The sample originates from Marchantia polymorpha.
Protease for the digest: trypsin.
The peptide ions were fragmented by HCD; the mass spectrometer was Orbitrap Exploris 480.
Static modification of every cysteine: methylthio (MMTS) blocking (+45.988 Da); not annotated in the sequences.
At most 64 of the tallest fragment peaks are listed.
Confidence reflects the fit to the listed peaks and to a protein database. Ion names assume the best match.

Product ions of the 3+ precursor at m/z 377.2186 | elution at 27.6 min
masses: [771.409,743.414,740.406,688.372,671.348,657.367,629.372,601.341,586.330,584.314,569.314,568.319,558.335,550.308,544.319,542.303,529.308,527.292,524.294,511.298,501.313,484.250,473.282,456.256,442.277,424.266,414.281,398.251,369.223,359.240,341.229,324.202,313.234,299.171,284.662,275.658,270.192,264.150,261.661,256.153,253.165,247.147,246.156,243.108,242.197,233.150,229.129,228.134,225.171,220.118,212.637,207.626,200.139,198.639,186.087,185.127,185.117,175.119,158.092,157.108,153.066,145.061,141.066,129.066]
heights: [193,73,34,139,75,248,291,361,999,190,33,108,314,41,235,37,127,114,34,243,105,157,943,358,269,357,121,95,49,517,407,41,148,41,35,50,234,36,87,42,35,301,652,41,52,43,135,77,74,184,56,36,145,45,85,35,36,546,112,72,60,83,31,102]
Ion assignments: y1 (175.119), y2 (246.156), y3 (359.240), y4 (473.282), y5 (544.319), y6 (601.341), y7 (688.372), b2 (270.192), b3 (341.229), b4 (442.277), b5 (529.308), b6 (586.330), b7 (657.367), b8 (771.409), y1-H2O (157.108), y1-NH3 (158.092), y2-NH3 (229.129), y4-NH3 (456.256), y5-NH3 (527.292), y5-NH3++ (264.150), y6-NH3 (584.314), y7-NH3 (671.348), b2-NH3 (253.165), b3-NH3 (324.202), b4-H2O (424.266), b4-H2O++ (212.637), b5-H2O (511.298), b5-H2O++ (256.153), b6-H2O (568.319), b6-H2O++ (284.662), a2 (242.197), a3 (313.234), a4 (414.281), a5 (501.313), a6 (558.335), a7 (629.372), a8 (743.414), internal GA (129.066), internal SG (145.061), internal LA (185.127), internal AN (186.087), internal NL-CO (200.139), internal NL (228.134), internal GAN (243.108), internal ANL (299.171)
ID: RLATSGANLAR (near certain, 99%)
Intensity explained: 87%
Bond coverage: 9 of 10
Source protein: Photosystem I reaction center subunit N, chloroplastic (AXG93_2779s1190, A0A176W4N1)
Residues: 99-109
Residues whose order the peaks leave open: R1-L2